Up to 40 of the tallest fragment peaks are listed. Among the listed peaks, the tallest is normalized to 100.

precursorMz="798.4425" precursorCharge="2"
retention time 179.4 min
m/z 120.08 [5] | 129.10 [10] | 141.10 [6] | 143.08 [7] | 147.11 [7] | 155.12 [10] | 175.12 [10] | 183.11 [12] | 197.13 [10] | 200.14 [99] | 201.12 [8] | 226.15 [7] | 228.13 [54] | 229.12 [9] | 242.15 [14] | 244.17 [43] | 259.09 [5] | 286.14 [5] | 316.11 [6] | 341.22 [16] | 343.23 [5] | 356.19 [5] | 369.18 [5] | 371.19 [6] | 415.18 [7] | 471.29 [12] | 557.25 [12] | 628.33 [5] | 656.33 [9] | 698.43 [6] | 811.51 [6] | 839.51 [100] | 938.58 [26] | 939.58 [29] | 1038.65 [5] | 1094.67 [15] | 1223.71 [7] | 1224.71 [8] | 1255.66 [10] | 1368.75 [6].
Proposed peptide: NILSNDGALNIGAVPK
P(correct): 0.99
Modifications: none
Theoretical neutral mass: 1594.8679 Da
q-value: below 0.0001
Protein match: Dihydrolipoyl dehydrogenase (lpdA_2, A0ABR4RDU7)
Location: 169-184
Protein's organism: Bordetella bronchiseptica
Marked peaks:
129.10 → y1-H2O
147.11 → y1
183.11 → internal LS-H2O
197.13 → internal VP
200.14 → a2
201.12 → internal LS
226.15 → y2-H2O
228.13 → b2
242.15 → internal GAL
244.17 → y2
341.22 → b3
343.23 → y3
356.19 → internal GALN
471.29 → y5
628.33 → y13 2+
698.43 → y7
811.51 → y8
1255.66 → y13
1368.75 → y14

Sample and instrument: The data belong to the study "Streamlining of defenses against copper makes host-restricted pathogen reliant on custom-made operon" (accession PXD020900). Organism: Bordetella bronchiseptica. Sample details: material: cells; medium: Stainer-Scholte medium. Protein cleavage by trypsin. Run on Q Exactive.